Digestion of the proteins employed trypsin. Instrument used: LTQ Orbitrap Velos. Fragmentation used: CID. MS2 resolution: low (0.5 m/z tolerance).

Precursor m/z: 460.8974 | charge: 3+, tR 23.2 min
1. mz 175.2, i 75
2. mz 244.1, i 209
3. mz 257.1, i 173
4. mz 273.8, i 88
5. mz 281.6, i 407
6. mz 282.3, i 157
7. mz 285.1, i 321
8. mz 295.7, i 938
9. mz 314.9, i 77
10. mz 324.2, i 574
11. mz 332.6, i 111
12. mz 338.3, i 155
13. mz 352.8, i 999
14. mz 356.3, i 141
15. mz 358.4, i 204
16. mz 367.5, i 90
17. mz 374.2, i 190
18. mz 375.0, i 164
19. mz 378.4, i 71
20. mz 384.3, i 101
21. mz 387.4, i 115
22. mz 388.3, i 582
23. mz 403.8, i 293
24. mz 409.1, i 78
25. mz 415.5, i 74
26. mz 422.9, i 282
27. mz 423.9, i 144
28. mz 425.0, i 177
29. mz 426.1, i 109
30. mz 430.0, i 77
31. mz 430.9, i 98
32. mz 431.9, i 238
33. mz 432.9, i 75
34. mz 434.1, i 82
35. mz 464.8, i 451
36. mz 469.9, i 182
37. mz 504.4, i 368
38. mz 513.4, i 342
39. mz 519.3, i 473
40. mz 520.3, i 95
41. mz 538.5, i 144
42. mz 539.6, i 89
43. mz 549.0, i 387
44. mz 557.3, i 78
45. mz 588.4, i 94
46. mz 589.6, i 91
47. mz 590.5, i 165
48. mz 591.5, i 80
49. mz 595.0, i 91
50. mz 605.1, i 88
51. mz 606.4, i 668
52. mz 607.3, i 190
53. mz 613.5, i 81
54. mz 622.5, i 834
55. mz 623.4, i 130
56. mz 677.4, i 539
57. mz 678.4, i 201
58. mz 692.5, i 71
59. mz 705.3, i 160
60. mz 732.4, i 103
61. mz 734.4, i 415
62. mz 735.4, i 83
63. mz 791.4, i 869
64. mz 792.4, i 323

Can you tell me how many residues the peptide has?
Length: 14 residues.

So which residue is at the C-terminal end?
R, arginine.

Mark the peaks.
  352.8 b7^2+
  295.7 b5^2+
  791.4 y9
  622.5 y13^2+
  606.4 y6
  388.3 b8^2+
  324.2 b6^2+
  677.4 y7
  519.3 y5
  464.8 y10^2+
  734.4 y8
  549.0 y12^2+
  513.4 y11^2+
  792.4 y9 iso1
  285.1 b2
  422.9 b9-18^2+
  431.9 b9^2+
  678.4 y7 iso1
  607.3 y6 iso1
  257.1 a2
  356.3 b3
  520.3 y5 iso1
  588.4 y6-18
  735.4 y8 iso1
  175.2 y1
  415.5 y13^3+

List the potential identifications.
HFAPHGGASGSSIR
Reliability: firm
Lower-ranked matches: none

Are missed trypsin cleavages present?
No site was missed.